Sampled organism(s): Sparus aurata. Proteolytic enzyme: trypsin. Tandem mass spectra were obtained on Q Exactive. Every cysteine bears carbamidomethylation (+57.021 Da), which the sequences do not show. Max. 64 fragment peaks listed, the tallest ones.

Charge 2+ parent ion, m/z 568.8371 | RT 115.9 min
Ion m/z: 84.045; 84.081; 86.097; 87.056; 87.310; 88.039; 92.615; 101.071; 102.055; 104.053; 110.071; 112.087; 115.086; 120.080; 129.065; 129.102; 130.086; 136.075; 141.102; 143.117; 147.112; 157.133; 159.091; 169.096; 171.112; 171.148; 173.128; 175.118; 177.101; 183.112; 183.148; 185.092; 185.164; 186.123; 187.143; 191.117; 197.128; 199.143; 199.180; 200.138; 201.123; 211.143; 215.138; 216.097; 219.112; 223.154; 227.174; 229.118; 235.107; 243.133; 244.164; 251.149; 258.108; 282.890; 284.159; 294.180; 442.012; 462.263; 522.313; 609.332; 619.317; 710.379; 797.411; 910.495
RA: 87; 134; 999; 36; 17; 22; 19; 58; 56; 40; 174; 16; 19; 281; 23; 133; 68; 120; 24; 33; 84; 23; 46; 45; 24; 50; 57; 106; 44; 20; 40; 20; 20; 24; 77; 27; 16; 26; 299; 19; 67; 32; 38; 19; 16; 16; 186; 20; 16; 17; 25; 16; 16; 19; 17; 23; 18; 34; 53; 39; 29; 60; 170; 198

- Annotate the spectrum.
  y1 +R	175.12
y4 +SSL	462.26
y5 +F	609.33
y6 +T	710.38
y7 +S	797.41
y8 +L	910.50
b2 +LL	227.17
a2	199.18
int(LS-28)	173.13
int(LS-18)	183.11
int(LS)	201.12
int(FS)	235.11
imm L/I	86.10
imm R-17	112.09
imm F	120.08

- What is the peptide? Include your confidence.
  1. LLLSTFSSLR	99%